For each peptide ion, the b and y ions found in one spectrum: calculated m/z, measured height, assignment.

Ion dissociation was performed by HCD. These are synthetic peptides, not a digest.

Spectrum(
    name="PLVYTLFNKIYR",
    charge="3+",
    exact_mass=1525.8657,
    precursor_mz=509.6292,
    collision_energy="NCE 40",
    mz_values=[175.119,211.144,310.213,338.182,451.266,693.404,715.414,840.473,953.557,1054.604],
    intensity_values=[100.0,86.9,16.8,26.1,20.9,26.0,16.1,35.4,20.1,23.4],
    label=["y_1","b_2","b_3","y_2","y_3","y_5","y_11++","y_6","y_7","y_8"]
)

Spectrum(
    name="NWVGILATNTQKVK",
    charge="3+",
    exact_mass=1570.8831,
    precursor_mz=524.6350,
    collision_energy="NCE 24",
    mz_values=[147.113,246.181,301.130,400.198,409.740,445.259,501.801,558.343,570.303,586.854,603.382,636.388,717.425,818.473,889.510,1002.594],
    intensity_values=[2.8,1.8,21.1,8.9,1.2,3.1,9.4,3.8,0.7,66.6,1.0,100.0,2.3,4.5,6.8,2.8],
    label=["y_1","y_2","b_2","b_3","y_7++","y_8++","y_9++","y_10++","b_5","y_11++","y_5","y_12++","y_6","y_7","y_8","y_9"]
)

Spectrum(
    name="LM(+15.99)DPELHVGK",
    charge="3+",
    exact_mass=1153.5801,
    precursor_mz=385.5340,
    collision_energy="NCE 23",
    mz_values=[147.113,204.134,220.634,261.127,277.176,303.203,376.154,390.224,440.262,447.738,521.255,553.346,602.249,682.388,715.333,779.441],
    intensity_values=[6.5,8.9,4.1,11.5,20.3,10.5,20.5,100.0,9.0,70.5,50.7,7.3,5.8,8.5,3.1,17.4],
    label=["y_1","y_2","y_4++","b_2","y_5++","y_3","b_3","y_7++","y_4","y_8++","y_9++","y_5","b_5","y_6","b_6","y_7"]
)

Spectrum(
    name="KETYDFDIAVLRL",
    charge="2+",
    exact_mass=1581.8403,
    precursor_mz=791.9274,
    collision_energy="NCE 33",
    mz_values=[132.102,258.145,288.203,359.193,401.287,500.355,506.735,522.256,542.253,571.393,637.283,684.477,726.380,784.351,799.504,899.378,946.572,1012.462,1061.599,1083.499,1182.568,1224.662,1295.652,1325.710,1454.753],
    intensity_values=[1.1,54.4,20.2,29.5,24.9,20.1,1.3,12.2,0.7,64.5,26.0,100.0,13.1,6.6,49.2,15.2,78.7,4.4,65.0,5.0,4.2,42.0,0.6,55.7,5.5],
    label=["y_1","b_2","y_2","b_3","y_3","y_4","b_8++","b_4","b_9++","y_5","b_5","y_6","b_12++","b_6","y_7","b_7","y_8","b_8","y_9","b_9","b_10","y_10","b_11","y_11","y_12"]
)

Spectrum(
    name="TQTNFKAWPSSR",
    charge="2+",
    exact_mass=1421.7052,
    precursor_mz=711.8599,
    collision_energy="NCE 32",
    mz_values=[175.119,230.114,262.151,331.161,349.183,445.204,446.236,489.761,546.783,592.273,597.307,632.315,661.336,703.352,720.367,791.405,831.447,977.484,978.516,1074.537,1092.558,1193.606],
    intensity_values=[9.7,50.8,3.0,8.3,5.2,6.8,86.5,2.3,6.4,8.5,30.0,49.0,6.7,100.0,3.6,12.5,43.1,8.5,24.5,2.4,26.1,50.9],
    label=["y_1","b_2","y_2","b_3","y_3","b_4","y_4","y_8++","y_9++","b_5","y_10++","y_5","y_11++","y_6","b_6","b_7","y_7","b_8","y_8","b_9","y_9","y_10"]
)

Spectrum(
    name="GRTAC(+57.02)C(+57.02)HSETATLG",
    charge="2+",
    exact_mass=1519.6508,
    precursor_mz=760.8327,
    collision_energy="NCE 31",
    mz_values=[189.123,290.171,422.171,465.687,530.208,546.245,580.732,616.251,666.775,706.276,723.317,843.335,930.367,1059.409,1160.457,1231.494],
    intensity_values=[4.7,4.8,12.4,17.6,40.8,8.5,60.2,89.2,100.0,10.6,34.7,25.6,9.7,13.9,4.7,4.8],
    label=["y_2","y_3","b_7++","b_8++","b_9++","b_5","b_10++","b_11++","b_12++","b_6","b_13++","b_7","b_8","b_9","b_10","b_11"]
)

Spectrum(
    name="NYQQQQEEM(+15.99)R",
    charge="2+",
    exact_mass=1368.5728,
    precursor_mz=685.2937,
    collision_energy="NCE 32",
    mz_values=[175.119,278.114,322.154,406.172,418.682,451.197,482.711,534.231,546.741,580.240,628.272,662.289,708.298,790.348,836.357,919.390,964.415,1092.474],
    intensity_values=[16.4,46.7,31.2,63.7,5.0,38.0,3.9,13.2,11.5,52.5,10.8,6.4,63.4,2.1,71.3,1.3,100.0,56.2],
    label=["y_1","b_2","y_2","b_3","y_6++","y_3","y_7++","b_4","y_8++","y_4","y_9++","b_5","y_5","b_6","y_6","b_7","y_7","y_8"]
)

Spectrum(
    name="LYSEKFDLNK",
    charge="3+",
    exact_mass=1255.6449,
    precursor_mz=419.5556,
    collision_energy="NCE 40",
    mz_values=[131.081,147.113,261.156,374.240,382.719,489.267,490.756,636.335,764.430,893.473,980.505],
    intensity_values=[7.3,100.0,80.4,46.4,10.8,40.4,14.6,70.7,31.3,7.6,9.9],
    label=["y_2++","y_1","y_2","y_3","y_6++","y_4","y_8++","y_5","y_6","y_7","y_8"]
)

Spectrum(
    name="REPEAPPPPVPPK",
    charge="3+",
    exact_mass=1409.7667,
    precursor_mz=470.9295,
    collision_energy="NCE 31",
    mz_values=[147.113,244.166,256.627,286.151,292.145,317.700,340.672,341.218,366.226,383.204,389.198,414.753,440.287,512.246,537.340,583.283,634.392,680.336,731.445,777.389,828.498,899.535],
    intensity_values=[2.9,5.4,1.7,4.4,3.8,6.8,13.6,43.4,12.3,1.8,2.3,21.0,1.2,34.2,7.8,100.0,39.6,3.8,24.5,1.1,6.3,0.7],
    label=["y_1","y_2","b_4++","b_2","b_5++","y_6++","b_6++","y_3","y_7++","b_3","b_7++","y_8++","y_4","b_4","y_5","b_5","y_6","b_6","y_7","b_7","y_8","y_9"]
)

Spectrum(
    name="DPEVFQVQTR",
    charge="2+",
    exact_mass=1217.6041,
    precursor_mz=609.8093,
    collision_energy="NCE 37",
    mz_values=[175.119,213.087,276.167,342.130,389.714,404.225,441.198,503.294,552.296,588.266,631.352,716.325,778.421,877.489,1006.532],
    intensity_values=[12.0,39.2,7.4,80.8,0.3,12.6,9.8,20.9,1.0,1.9,31.1,0.2,100.0,36.7,17.3],
    label=["y_1","b_2","y_2","b_3","y_6++","y_3","b_4","y_4","y_9++","b_5","y_5","b_6","y_6","y_7","y_8"]
)